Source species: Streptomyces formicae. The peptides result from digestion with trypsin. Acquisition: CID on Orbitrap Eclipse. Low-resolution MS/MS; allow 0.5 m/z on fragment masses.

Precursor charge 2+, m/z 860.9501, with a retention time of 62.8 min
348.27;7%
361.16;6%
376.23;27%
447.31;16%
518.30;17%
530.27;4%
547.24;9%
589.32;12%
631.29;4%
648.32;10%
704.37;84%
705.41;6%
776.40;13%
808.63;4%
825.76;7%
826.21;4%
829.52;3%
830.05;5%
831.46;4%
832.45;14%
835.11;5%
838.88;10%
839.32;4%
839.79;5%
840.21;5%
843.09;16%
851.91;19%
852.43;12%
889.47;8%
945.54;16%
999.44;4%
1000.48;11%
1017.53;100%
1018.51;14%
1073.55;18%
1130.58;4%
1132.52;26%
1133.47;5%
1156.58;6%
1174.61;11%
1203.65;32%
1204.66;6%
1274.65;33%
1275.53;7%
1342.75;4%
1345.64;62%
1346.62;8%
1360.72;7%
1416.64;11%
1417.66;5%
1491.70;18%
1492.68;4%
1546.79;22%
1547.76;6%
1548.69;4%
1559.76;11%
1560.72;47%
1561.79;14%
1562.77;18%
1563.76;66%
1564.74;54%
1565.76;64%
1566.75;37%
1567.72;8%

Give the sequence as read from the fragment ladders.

The precursor appears at m/z 860.9501 with charge 2+; its neutral mass is 1719.886 Da.

The y-ion series, read from the C-terminus, with a start of 19.018 (water plus a proton):
y 361.16: +342.14 = maybe R + W; order not shown
y 547.24: +186.08 = W
y 648.32: +101.08 = T
y 776.40: +128.08 = Q
y 889.47: +113.07 = L/I
y 1017.53: +128.06 = Q
y 1132.52: +114.99 = D
y 1203.65: +71.13 = A
y 1274.65: +71.00 = A
y 1345.64: +70.99 = A
Between the last y ion and the whole peptide (MH+): 375.25 = A with the terminal +304.21

The b-ion series, read from the N-terminus, with a start of 1.007 (one proton):
b1 376.23: +375.22 = A with the terminal +304.21
b2 447.31: +71.08 = A
b3 518.30: +70.99 = A
b4 589.32: +71.02 = A
b5 704.37: +115.05 = D
b6 832.45: +128.08 = Q
b7 945.54: +113.09 = L/I
b8 1073.55: +128.01 = Q
b9 1174.61: +101.06 = T
b10 1360.72: +186.11 = W
b 1546.79: +186.07 = maybe W, or A + D, or E + G, or S + V; order not shown
Subtract the last b ion from the whole peptide (MH+, less water): 156.09 = R

That gives [TMTpro]-AAAADQLQTW<gap 186.07>R; these steps do not settle the rest. L stands for leucine or isoleucine, which have the same mass.

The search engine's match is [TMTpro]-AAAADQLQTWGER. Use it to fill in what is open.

186.07 = GE (calculated 186.064)
Calculated mass 1719.886 Da; observed 1719.886 Da.

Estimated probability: 0.99
Explained peaks: 348.27 = a1; 361.16 = y3; 376.23 = b1; 447.31 = b2; 518.30 = b3; 530.27 = y4-NH3; 547.24 = y4; 589.32 = b4; 631.29 = y5-NH3; 648.32 = y5; 704.37 = b5; 705.41 = b5 isotope; 776.40 = y6; 832.45 = b6; 851.91 = p-H2O^2+; 889.47 = y7; 945.54 = b7; 999.44 = y8-H2O; 1000.48 = y8-NH3; 1017.53 = y8; 1018.51 = y8 isotope; 1073.55 = b8; 1132.52 = y9; 1133.47 = y9 isotope; 1156.58 = b9-H2O; 1174.61 = b9; 1203.65 = y10; 1204.66 = y10 isotope; 1274.65 = y11; 1275.53 = y11 isotope; 1342.75 = b10-H2O; 1345.64 = y12; 1346.62 = y12 isotope; 1360.72 = b10; 1546.79 = b12; 1547.76 = b12 isotope